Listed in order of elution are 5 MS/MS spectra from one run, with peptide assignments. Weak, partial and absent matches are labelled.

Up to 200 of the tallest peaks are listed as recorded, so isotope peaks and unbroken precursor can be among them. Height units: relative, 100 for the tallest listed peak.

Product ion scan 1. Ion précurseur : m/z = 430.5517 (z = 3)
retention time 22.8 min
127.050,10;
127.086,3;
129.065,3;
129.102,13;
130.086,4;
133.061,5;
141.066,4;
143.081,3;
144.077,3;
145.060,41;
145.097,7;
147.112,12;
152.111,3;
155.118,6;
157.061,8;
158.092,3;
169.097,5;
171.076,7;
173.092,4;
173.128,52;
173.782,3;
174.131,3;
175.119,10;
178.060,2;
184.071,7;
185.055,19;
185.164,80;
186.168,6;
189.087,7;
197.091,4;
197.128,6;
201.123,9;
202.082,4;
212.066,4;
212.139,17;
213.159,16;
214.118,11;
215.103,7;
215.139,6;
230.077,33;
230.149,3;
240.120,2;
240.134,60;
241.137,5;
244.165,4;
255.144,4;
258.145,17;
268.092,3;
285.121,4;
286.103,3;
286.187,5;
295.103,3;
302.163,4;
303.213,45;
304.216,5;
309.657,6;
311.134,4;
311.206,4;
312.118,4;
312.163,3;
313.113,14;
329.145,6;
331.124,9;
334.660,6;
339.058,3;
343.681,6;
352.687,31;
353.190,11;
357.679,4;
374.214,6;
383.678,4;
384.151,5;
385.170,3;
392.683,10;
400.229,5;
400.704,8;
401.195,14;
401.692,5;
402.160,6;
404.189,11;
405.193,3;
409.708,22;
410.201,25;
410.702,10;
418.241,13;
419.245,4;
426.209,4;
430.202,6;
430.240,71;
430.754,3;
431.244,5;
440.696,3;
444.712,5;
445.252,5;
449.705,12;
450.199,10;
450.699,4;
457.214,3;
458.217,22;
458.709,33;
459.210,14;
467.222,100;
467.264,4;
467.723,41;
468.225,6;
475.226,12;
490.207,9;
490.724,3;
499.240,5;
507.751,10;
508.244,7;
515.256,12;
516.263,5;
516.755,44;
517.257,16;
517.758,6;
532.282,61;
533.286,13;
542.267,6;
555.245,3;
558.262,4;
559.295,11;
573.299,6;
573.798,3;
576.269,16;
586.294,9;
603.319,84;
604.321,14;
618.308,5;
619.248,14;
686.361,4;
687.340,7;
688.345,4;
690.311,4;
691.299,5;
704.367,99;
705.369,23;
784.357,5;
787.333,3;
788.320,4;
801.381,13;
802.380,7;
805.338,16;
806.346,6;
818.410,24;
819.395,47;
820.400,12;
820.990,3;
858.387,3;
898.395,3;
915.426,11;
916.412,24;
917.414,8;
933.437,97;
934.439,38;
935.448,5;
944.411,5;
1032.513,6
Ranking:
#1 AVASEGATNDAKR [70%]
#2 AVSAEGATNDAKR [25%]
Two adjacent residues could be the other way round.
Fragment matches for the first candidate: y6 704.367; y5 603.319; int VAS-18 240.134; y2 303.213; y6^2 352.687; b10 916.412; y6 13C 705.369; b5 458.217; int VAS 258.145; y5 13C 604.321; int TND-18 313.113; b9 801.381; b6 515.256; y6^2 13C 353.190; y1 175.119; int TND 331.124; b7 586.294; b10 13C 917.414; b8 687.340; b9 13C 802.380; y6-18^2 343.681; int ATND 402.160; int VAS-18 13C 241.137; y2-17 286.187; y2 13C 304.216; b6 13C 516.263; b9-17 784.357; b12^2 558.262; y5^2 302.163; b8 13C 688.345; y6-18 686.361; y1-17 158.092; b10-18 898.395; y2^2 152.111

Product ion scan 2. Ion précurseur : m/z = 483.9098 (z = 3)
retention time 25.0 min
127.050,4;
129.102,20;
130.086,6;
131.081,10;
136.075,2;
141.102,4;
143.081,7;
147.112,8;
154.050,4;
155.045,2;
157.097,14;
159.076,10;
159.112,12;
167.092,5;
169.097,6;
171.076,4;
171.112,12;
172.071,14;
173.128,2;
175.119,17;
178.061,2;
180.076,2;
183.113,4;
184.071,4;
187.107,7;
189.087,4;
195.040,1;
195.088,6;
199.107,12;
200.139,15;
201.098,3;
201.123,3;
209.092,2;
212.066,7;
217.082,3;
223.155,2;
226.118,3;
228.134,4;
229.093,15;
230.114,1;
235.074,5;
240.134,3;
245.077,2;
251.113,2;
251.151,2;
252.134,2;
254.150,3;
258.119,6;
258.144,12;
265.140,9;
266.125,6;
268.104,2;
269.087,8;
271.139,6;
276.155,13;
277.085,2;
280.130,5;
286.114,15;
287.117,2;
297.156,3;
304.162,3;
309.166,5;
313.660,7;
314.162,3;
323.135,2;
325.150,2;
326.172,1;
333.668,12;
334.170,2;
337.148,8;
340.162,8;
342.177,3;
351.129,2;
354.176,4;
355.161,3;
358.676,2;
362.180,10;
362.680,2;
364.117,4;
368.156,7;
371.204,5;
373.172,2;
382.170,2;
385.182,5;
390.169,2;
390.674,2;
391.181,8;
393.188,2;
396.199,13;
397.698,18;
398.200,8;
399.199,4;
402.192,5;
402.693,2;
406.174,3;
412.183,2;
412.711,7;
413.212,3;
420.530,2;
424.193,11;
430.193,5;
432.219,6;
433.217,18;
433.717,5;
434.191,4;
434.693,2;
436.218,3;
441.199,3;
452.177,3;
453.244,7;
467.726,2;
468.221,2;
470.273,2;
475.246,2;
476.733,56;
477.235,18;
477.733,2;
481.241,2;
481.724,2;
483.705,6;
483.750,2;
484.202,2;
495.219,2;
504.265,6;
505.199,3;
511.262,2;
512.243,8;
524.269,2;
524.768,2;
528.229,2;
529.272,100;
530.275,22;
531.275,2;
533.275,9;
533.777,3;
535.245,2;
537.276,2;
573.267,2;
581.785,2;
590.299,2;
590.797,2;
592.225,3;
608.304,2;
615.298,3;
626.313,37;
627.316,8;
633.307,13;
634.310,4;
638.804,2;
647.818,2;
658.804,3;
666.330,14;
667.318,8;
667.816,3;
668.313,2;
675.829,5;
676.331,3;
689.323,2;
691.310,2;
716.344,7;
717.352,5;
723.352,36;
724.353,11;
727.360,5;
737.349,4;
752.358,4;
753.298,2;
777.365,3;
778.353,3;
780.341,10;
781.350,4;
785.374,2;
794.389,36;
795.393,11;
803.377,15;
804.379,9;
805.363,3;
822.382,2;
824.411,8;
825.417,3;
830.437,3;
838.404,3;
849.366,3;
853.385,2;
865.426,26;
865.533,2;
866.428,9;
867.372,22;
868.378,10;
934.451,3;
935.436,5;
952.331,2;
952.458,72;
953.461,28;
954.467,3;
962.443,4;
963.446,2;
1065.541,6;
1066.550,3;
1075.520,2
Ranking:
#1 VGNNISAAGHPQER [99%]
Molecular formula: C59H96N22O21 | Precursor error: -3.1 ppm | Cleavages seen: 13 of 13 | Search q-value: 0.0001
Fragment matches: y4 529.272; y9 952.458; y9^2 476.733; y6 723.352; y7 794.389; y9 13C 953.461; y8 865.426; y4 13C 530.275; a2 129.102; y9^2 13C 477.235; y8^2 433.217; y7^2 397.698; y1 175.119; int NN 229.093; int GNN 286.114; int NI-28 200.139; b2 157.097; y5 666.330; int GN 172.071; y5^2 333.668; y6 13C 724.353; y7 13C 795.393; int SA-28 131.081; y6^2 362.180; int SA 159.076; y8 13C 866.428; y4^2 265.140; y10^2 533.275; y13-17^2 667.318; int PQE-18 337.148; y4-17 512.243; y7^2 13C 398.200; int AA 143.081; b4-17 368.156; int AGH 266.125; int GH 195.088; b3 271.139; y10 1065.541; y3 432.219; y8^2 13C 433.717; b4 385.182; y13^2 675.829; y9-17 935.436; int GH-28 167.092; int GNNI 399.199; int NI 228.134; int IS-18 183.113; int PQ 226.118; y13^2 13C 676.331; y13-17^2 13C 667.816; int IS 201.123; y10 13C 1066.550; y2 304.162; int NNI 342.177; y9 13C2 954.467; int NN-28 201.098; int PQE 355.161; y7-17 777.365; y9-18 934.451; y10^2 13C 533.777; y5^2 13C 334.170; y9-18^2 467.726; y11^2 590.299; y4 13C2 531.275; y9-17^2 468.221; y12-17^2 638.804; y4-18 511.262; y10-18^2 524.269; y9^2 13C2 477.733; y10-18^2 13C 524.768; y6^2 13C 362.680; y11-17^2 581.785; y13-17^2 13C2 668.313; int GNN 13C 287.117; b5-17 481.241; int IS-28 173.128; y11^2 13C 590.797; int SAA 230.114
Probable second peptide in the scan: VSM[Oxidation]EIDEK (2+), giving y1 147.112; b2 187.107; y2 276.155; y3 391.181; y4 504.265; y5 633.307; y6 780.341; y7 867.372

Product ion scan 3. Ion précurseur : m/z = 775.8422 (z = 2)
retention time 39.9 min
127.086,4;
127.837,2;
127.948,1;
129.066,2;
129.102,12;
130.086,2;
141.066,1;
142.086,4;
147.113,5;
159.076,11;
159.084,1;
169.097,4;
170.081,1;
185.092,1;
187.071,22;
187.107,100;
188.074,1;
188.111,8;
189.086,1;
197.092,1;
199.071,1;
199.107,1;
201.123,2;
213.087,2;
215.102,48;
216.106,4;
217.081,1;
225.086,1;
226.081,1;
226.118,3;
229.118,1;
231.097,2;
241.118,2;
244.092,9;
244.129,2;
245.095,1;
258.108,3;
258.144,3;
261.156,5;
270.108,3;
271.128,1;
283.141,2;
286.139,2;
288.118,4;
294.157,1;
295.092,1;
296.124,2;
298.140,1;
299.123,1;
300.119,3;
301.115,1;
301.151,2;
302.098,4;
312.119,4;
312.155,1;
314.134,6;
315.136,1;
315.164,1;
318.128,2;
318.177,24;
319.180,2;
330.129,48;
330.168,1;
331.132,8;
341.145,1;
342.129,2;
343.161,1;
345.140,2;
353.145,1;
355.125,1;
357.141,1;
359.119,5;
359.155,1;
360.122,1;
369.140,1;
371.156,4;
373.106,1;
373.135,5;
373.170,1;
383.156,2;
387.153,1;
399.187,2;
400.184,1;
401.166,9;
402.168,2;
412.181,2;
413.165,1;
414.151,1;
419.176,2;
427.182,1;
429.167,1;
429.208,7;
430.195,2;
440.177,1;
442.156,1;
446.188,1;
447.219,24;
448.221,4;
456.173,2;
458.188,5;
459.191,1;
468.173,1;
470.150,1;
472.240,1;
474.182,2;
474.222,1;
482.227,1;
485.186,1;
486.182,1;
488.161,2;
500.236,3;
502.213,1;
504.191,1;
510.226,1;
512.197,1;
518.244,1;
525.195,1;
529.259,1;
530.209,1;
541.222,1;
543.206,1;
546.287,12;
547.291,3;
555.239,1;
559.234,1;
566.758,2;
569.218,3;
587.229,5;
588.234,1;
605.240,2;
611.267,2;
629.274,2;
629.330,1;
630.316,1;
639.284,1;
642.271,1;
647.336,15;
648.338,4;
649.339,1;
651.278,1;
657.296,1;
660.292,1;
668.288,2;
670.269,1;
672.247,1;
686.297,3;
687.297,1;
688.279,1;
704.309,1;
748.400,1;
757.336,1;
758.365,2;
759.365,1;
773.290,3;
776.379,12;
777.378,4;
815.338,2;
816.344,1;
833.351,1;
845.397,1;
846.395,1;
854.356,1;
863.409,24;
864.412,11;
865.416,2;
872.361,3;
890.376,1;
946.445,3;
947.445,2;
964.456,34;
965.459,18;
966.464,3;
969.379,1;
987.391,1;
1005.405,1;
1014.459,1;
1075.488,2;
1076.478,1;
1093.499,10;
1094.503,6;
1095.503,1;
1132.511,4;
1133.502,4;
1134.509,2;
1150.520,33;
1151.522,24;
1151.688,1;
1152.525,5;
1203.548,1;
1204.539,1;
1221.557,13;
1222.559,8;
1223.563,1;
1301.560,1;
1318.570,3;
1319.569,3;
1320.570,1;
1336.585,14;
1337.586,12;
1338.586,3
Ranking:
#1 DVDAGETSETVEGNK [99%]
Molecular formula: C61H99N17O30 | Precursor error: -2.9 ppm | Cleavages seen: 12 of 14 | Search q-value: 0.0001
Fragment matches: a2 187.107; b2 215.102; b3 330.129; y9 964.456; y11 1150.520; y11 13C 1151.522; y4 447.219; y8 863.409; y3 318.177; int DA 187.071; y9 13C 965.459; y6 647.336; y13 1336.585; y12 1221.557; y1-18 129.102; y5 546.287; y13 13C 1337.586; y8 13C 864.412; int DA-28 159.076; y10 1093.499; int DAG 244.092; b4 401.166; y12 13C 1222.559; b3 13C 331.132; a2 13C 188.111; y4-18 429.208; y10 13C 1094.503; y11 13C2 1152.525; int DAGE 373.135; y1 147.113; b6 587.229; y2 261.156; b5 458.188; y11-18 1132.511; y6 13C 648.338; int GET 288.118; y4 13C 448.221; b3-18 312.119; b2 13C 216.106; y5 13C 547.291; y9-18 946.445; y9 13C2 966.464; int ETS-18 300.119; int AGE 258.108; y13-17 1319.569; int GET-18 270.108; y13-18 1318.570; b6-18 569.218; y13 13C2 1338.586; int ET-18 213.087; int ETS 318.128; y10-18 1075.488; y4-17 430.195; y9-18 13C 947.445; int TSET 419.176; y11-18^2 566.758; y3 13C 319.180; y7-18 758.365; y1-17 130.086; int TV 201.123; int AG 129.066; y2-17 244.129; int VDA 286.139; y3-17 301.151; b4-18 383.156; int ET 231.097; b4 13C 402.168; y8 13C2 865.416; int DA 13C 188.074; y10-17 1076.478; y12-18 1203.548; y8-18 845.397; int AGET 359.155; int ETV 330.168; int EGN 301.115; y10 13C2 1095.503; a4 373.170; b6 13C 588.234; int ETV-18 312.155; y12 13C2 1223.563; b7-18 670.269; int VDAG 343.161; a6 559.234; b2-18 197.092; int VEGN 400.184; int DAG 13C 245.095; int SE 217.081; y7-18 13C 759.365; b7 688.279; y8-18 13C 846.395; int TS 189.086; int VE 229.118; b5-18 440.177; int SE-18 199.071; y13-17 13C 1320.570; y6 13C2 649.339; y5-17 529.259; b5 13C 459.191; y9-17^2 474.222; b10-18 987.391; b10 1005.405; y6-18 629.330

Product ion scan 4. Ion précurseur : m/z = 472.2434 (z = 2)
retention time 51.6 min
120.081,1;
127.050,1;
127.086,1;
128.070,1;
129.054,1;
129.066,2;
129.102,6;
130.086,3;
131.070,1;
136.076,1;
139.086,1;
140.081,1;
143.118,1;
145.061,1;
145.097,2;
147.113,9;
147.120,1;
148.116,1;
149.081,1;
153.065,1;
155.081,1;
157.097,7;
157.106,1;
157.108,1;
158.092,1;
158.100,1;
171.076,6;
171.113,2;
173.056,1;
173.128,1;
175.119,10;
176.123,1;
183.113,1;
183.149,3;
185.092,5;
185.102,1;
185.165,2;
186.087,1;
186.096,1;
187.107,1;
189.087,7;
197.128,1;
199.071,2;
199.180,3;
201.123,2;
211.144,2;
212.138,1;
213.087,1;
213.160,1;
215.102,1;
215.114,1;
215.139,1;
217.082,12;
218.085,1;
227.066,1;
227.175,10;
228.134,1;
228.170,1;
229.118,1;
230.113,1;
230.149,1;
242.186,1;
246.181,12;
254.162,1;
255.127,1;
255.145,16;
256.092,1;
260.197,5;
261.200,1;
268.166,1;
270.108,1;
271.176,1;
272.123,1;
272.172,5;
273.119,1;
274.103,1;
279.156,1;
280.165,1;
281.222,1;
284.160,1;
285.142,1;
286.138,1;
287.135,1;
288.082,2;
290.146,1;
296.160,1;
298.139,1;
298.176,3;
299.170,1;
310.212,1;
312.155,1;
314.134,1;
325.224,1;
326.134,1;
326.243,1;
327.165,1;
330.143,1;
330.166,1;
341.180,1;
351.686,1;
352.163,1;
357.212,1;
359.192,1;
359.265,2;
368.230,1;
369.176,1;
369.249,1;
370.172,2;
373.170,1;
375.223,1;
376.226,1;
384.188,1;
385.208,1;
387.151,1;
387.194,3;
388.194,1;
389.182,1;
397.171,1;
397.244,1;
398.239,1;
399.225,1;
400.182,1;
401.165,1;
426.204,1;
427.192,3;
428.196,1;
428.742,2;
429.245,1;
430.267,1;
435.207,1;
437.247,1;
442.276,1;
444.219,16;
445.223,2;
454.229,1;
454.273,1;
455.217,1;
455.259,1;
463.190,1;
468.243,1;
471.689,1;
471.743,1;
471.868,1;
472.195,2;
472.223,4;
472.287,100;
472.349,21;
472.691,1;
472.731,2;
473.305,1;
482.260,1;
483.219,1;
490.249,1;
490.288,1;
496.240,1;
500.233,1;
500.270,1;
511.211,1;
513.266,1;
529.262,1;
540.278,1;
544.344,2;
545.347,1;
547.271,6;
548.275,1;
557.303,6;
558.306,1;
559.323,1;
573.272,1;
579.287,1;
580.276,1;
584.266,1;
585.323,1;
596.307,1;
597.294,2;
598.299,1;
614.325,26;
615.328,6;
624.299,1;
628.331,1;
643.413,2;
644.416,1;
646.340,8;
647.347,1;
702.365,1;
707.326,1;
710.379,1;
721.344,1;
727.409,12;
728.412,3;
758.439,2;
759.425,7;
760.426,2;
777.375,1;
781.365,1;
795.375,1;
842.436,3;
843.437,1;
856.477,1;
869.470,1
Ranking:
#1 TDLGLGPDR [99%]
Molecular formula: C39H66N12O15 | Precursor error: -5.1 ppm | Cleavages seen: 7 of 8 | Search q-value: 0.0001
Fragment matches: y6 614.325; y4 444.219; y7 727.409; b2 217.082; y1 175.119; a2 189.087; y6 13C 615.328; y8 842.436; y7 13C 728.412; y4-17 427.192; b2-18 199.071; y4 13C 445.223; y6-17 597.294; y3-17 370.172; y1-17 158.092; b4-18 369.176; int DLG 286.138; b3 330.166; b3-18 312.155; y8 13C 843.437; int GLG 228.134; int DLGL 399.225; b2 13C 218.085; int GPD 270.108; y7-17 710.379; y4-18 426.204; y2-17 273.119; b5-18 482.260; y6-17 13C 598.299; y2 290.146; y1-18 157.108; y4-17 13C 428.196; int LGP 268.166; y5-17 540.278; y1 13C 176.123; b5 500.270; y5^2 279.156
Probable second peptide in the scan: SPLVGDDLK (2+), giving y1 147.113; b2 185.092; y2 260.197; b3 298.176; y3 375.223; b4 397.244; y4 490.249; y5 547.271; y6 646.340; y7 759.425; y8 856.477

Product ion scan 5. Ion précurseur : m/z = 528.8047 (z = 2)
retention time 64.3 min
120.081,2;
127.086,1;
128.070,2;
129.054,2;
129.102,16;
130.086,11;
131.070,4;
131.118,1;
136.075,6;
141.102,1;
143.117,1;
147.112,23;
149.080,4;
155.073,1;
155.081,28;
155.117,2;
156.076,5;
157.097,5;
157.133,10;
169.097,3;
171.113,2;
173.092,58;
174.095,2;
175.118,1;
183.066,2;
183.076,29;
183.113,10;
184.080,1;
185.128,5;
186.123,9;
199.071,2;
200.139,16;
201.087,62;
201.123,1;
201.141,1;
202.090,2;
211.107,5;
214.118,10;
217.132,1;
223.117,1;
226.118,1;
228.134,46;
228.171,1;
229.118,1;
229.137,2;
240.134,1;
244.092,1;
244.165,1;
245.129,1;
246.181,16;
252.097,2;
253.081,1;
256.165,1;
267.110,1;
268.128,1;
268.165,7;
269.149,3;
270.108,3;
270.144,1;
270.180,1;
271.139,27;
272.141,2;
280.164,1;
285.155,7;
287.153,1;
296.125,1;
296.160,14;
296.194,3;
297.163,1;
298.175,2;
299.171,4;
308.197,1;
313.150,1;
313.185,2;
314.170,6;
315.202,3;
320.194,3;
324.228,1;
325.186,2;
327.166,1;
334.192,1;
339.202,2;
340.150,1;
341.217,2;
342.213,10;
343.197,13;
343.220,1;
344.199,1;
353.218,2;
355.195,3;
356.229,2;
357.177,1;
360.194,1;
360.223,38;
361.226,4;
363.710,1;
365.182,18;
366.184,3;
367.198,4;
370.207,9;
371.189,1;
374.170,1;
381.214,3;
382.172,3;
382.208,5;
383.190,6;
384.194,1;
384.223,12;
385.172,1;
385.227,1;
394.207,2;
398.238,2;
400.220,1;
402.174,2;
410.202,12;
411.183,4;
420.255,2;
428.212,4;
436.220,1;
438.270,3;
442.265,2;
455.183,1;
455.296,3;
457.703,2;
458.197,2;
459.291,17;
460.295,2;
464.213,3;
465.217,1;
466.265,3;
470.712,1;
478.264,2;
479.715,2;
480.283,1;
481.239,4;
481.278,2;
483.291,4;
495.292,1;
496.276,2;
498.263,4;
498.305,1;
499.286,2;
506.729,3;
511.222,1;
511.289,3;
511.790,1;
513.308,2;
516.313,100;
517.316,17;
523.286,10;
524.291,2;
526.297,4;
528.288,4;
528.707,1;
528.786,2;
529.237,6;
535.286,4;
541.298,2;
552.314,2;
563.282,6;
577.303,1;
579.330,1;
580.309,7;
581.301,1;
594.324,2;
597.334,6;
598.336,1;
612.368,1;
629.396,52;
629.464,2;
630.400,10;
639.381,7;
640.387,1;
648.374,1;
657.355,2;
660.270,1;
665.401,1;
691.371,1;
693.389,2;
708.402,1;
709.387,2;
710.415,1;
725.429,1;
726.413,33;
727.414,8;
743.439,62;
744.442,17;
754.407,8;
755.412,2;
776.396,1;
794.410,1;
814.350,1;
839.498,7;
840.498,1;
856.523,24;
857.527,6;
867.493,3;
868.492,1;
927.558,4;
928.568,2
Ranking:
#1 EALNLGVNVK [99%]
Molecular formula: C46H81N13O15 | Precursor error: -2.5 ppm | Cleavages seen: 9 of 9 | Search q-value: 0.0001
Fragment matches: y5 516.313; b2 201.087; y7 743.439; a2 173.092; y6 629.396; int LN 228.134; y3 360.223; y7-17 726.413; b2-18 183.076; int GVN 271.139; y8 856.523; y1 147.112; y4 459.291; y5 13C 517.316; y7 13C 744.442; y2 246.181; y1-18 129.102; int LN-28 200.139; b3-18 296.160; y3-17 343.197; b4-18 410.202; int NLGV 384.223; y1-17 130.086; b5-18 523.286; y6 13C 630.400; int VN 214.118; int AL-28 157.133; y3-18 342.213; int VN-28 186.123; int GVNV 370.207; y7-17 13C 727.414; y8-17 839.498; b6-18 580.309; int NLG 285.155; y8 13C 857.527; b3 314.170; int AL 185.128; int GV 157.097; int ALN 299.171; b4 428.212; b4-17 411.183; y9 927.558; y3 13C 361.226; y6^2 315.202; int LN 13C 229.137; int GVN 13C 272.141; y4-17 442.265; b2 13C 202.090; int LNL 341.217; a2 13C 174.095; int LG 171.113; y5-17 499.286; y9 13C 928.568; int VNV 313.185; b5 541.298; y4 13C 460.295; int LNLG 398.238; b5-18 13C 524.291; y8-17^2 420.255; y6-17 612.368; int LGV 270.180; int NLGV 13C 385.227; b8-17 794.410; b3-18 13C 297.163; y8-17 13C 840.498; a4 400.220; y3-17 13C 344.199; int LG-28 143.117; y2-18 228.171; b2-18 13C 184.080; int LN-28 13C 201.141; y7-17^2 363.710

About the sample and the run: Taxon: Marchantia polymorpha. Digestion of the proteins employed trypsin. The mass spectrometer used was Orbitrap Exploris 480, with HCD as the fragmentation method.